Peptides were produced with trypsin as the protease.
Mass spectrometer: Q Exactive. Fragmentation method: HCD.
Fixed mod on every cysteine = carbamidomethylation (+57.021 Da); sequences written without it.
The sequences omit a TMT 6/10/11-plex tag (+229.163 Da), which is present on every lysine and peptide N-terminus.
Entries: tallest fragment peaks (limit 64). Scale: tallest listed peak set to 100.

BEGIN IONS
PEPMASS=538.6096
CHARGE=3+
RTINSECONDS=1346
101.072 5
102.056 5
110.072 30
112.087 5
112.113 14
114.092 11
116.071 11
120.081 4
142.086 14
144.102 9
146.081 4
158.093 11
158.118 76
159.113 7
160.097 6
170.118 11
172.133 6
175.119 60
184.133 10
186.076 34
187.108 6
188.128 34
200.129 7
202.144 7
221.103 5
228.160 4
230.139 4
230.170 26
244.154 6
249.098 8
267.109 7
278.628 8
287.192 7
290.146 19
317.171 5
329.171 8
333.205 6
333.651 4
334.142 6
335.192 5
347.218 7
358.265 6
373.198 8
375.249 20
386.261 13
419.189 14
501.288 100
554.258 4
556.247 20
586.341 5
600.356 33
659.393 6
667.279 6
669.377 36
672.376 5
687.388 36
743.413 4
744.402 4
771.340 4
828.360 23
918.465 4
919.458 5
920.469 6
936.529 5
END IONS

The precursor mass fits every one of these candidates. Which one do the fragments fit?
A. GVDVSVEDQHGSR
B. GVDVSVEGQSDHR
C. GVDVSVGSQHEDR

Candidate C, GVDVSVGSQHEDR.

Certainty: 99%
Peak identities:
101.072: immonium Q
102.056: immonium E
110.072: immonium H
112.087: immonium R-NH3
158.093: y(1)-NH3
159.113: int(VS-CO)
175.119: y(1)
187.108: int(VS)
230.170: cleaved tag
249.098: int(HE-H2O)
267.109: int(HE)
278.628: y(4) 2+
287.192: b(1)
290.146: y(2)
333.651: y(5)-H2O 2+
334.142: y(5)-NH3 2+
358.265: a(2)
386.261: b(2)
419.189: y(3)
501.288: b(3)
556.247: y(4)
600.356: b(4)
659.393: a(5)
667.279: y(5)-NH3
669.377: b(5)-H2O
687.388: b(5)
771.340: y(6)
828.360: y(7)